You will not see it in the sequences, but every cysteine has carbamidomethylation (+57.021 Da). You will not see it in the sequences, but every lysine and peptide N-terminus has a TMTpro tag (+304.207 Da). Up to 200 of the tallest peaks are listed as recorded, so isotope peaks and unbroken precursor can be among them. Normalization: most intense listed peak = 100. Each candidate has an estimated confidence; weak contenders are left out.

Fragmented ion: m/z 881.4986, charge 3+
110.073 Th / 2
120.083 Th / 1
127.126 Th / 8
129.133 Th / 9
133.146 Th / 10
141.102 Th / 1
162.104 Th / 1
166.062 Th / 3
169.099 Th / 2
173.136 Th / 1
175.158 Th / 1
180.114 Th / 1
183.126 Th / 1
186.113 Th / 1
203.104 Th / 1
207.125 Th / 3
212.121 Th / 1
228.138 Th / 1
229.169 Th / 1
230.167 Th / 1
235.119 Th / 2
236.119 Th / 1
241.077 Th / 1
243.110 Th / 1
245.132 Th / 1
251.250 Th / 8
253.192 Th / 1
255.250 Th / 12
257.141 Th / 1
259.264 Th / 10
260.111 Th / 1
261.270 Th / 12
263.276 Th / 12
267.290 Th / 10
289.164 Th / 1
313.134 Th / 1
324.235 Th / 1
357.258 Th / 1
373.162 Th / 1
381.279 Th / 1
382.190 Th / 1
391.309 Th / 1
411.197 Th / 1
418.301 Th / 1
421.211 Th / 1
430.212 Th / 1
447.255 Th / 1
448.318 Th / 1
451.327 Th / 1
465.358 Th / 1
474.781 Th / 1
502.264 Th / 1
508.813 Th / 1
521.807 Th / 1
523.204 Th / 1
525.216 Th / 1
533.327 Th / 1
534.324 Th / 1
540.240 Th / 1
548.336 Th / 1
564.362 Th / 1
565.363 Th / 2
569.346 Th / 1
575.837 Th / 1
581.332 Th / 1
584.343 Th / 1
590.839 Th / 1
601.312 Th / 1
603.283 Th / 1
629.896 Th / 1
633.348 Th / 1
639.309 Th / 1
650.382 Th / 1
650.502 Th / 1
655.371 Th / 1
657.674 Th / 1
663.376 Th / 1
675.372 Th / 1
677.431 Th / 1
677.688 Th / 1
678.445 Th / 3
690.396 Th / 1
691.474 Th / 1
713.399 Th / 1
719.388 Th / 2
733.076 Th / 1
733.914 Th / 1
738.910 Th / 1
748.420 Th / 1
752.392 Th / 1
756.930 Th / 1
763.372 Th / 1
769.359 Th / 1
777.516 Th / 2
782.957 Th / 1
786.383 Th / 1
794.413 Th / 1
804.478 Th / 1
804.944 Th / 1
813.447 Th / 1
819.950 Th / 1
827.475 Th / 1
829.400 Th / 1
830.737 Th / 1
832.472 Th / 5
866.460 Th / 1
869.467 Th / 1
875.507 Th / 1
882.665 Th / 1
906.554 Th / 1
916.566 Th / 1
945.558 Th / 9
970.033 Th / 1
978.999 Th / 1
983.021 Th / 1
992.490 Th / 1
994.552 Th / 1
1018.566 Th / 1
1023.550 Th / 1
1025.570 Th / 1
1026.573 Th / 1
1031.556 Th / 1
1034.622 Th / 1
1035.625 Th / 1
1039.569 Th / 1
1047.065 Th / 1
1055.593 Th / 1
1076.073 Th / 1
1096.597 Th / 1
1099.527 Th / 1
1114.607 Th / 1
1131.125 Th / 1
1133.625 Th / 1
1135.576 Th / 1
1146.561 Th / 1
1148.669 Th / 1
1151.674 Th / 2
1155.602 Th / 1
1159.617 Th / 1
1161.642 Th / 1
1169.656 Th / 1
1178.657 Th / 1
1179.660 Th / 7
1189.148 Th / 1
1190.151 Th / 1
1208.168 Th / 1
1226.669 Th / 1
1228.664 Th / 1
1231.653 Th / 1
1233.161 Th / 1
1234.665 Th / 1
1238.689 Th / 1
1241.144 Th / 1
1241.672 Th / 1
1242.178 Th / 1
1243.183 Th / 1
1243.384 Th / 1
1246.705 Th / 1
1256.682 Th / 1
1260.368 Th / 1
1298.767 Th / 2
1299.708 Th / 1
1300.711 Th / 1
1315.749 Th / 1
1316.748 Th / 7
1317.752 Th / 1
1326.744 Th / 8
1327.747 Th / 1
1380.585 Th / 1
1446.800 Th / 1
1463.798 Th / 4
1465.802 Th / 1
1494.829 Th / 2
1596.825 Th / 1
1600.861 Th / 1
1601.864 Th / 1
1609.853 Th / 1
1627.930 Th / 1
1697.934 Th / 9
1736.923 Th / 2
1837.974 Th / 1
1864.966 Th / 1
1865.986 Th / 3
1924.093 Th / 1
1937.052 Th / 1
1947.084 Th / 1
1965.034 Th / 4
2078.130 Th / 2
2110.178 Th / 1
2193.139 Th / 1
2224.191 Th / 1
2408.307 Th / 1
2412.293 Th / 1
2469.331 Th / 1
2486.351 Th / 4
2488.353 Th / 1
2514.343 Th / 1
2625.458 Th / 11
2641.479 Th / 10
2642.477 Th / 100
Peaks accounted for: 451.33 is y1, 565.36 is y2, 678.45 is y3, 777.52 is y4, 906.55 is y5, 1034.62 is y6, 1148.67 is y7, 1316.75 is y9, 1463.80 is y10, 1600.86 is y11, 1697.93 is y12, 1924.09 is y14, 2110.18 is y16, 1055.59 is y16 2+, 418.30 is b1, 533.33 is b2, 719.39 is b4, 832.47 is b5, 945.56 is b6, 1179.66 is b8, 1326.74 is b9, 1494.83 is b11, 804.94 is b12 2+, 1736.92 is b13, 1865.99 is b14, 1965.03 is b15, 983.02 is b15 2+, 2078.13 is b16, 1039.57 is b16 2+, 1096.60 is b17 2+, 548.34 is y2-NH3, 508.81 is y6-H2O 2+, 1299.71 is y9-NH3, 1446.80 is y10-NH3, 1018.57 is y15-NH3 2+, 1047.07 is y16-NH3 2+, 1161.64 is b8-H2O, 581.33 is b8-H2O 2+, 738.91 is b11-H2O 2+, 804.48 is a5, 1151.67 is a8, 1837.97 is a14, 1937.05 is a15, 875.51 is precursor-H2O 3+, 2642.48 is precursor, 382.19 is internal-PHF, 411.20 is internal-PANQ, 540.24 is internal-PANQE, 639.31 is internal-PANQEV, 110.07 is imm(H), 120.08 is imm(F), 127.13 is tag reporter, 129.13 is tag reporter, 133.15 is tag reporter, 1035.63 is y6 iso1, 1300.71 is y9-NH3 iso1, 1317.75 is y9 iso1, 1327.75 is b9 iso1
Top candidate: LDGEIIPHFPANQEVLNK
Conf.: 99%
PTMs: only the fixed ones | Molecular formula: C108[13C]14H194N26[15N]4O34 | Bond coverage: 15 of 17 | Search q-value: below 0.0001 | Residues the ladder does not order: G3-E4, P10-A11

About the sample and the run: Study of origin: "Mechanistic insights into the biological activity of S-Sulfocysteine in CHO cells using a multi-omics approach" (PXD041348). Sample from Cricetulus griseus. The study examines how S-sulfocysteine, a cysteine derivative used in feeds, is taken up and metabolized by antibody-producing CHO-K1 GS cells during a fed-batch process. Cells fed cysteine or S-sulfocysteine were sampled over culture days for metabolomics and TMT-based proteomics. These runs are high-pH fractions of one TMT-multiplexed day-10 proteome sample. Experimental condition: run type: fraction series; strain: CHO-K1 GS; material: cells; extract: tryptic peptides, high pH reversed-phase fraction; fraction: fraction 3. The peptides result from digestion with trypsin. Instrument = timsTOF Pro.